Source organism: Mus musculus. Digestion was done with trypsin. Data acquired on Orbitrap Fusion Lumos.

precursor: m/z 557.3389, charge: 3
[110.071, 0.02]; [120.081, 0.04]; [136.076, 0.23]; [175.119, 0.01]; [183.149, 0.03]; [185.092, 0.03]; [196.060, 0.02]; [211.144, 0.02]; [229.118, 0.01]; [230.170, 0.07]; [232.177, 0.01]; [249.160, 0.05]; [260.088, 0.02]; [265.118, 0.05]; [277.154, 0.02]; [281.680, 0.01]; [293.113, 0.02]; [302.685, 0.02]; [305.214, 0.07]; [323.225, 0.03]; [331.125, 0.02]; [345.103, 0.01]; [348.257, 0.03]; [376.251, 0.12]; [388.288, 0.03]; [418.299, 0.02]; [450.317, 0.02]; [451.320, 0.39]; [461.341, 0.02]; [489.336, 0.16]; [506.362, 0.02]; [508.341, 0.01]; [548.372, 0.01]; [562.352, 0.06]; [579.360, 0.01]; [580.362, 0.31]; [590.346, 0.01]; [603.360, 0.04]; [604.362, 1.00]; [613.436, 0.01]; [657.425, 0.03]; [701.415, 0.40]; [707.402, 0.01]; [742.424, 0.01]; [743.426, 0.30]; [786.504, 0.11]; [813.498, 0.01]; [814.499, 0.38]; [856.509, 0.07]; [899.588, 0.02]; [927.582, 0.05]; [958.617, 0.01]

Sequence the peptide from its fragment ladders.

With m/z 557.3389 and charge 3+, the precursor has a neutral mass of 1668.995 Da.

y series, read from the C-terminus, starting from water plus a proton (19.018):
y1 451.320: +432.302 = K(+304.21)
y2 580.362: +129.042 = E
y3 743.426: +163.064 = Y
y4 856.509: +113.083 = L/I
The whole peptide (MH+) lies 813.49 above the last y ion, matching a stretch of undetermined residues

With a proton (1.007) as the starting point, the b ladder from the N-terminus reads:
b1 376.251: +375.244 = A with the terminal +304.21
b2 489.336: +113.085 = L/I
b3 604.362: +115.026 = D
b4 701.415: +97.053 = P
b5 814.499: +113.084 = L/I
b6 927.582: +113.083 = L/I
The last b ion falls 724.41 short of MH+ minus water, which corresponds to a stretch of undetermined residues

The assignment is (tmtpro)-ALDPLLYEK(tmtpro), and calculation gives its mass as 1668.995 Da. These steps cannot tell L from I.

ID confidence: very strong
Fragment matches: 604.362 [b3], 701.415 [b4], 451.320 [y1], 814.499 [b5], 580.362 [y2], 743.426 [y3], 136.076 [Y immonium], 489.336 [b2], 376.251 [b1], 786.504 [a5], 305.214 [cleaved tag], 856.509 [y4], 562.352 [y2-H2O], 927.582 [b6], 249.160 [int LY-CO], 265.118 [int YE-CO], 348.257 [a1], 183.149 [int PL-CO], 293.113 [int YE], 211.144 [int PL], 461.341 [a2], 899.588 [a6], 277.154 [int LY], 281.680 [y2-H2O++], 229.118 [int LD]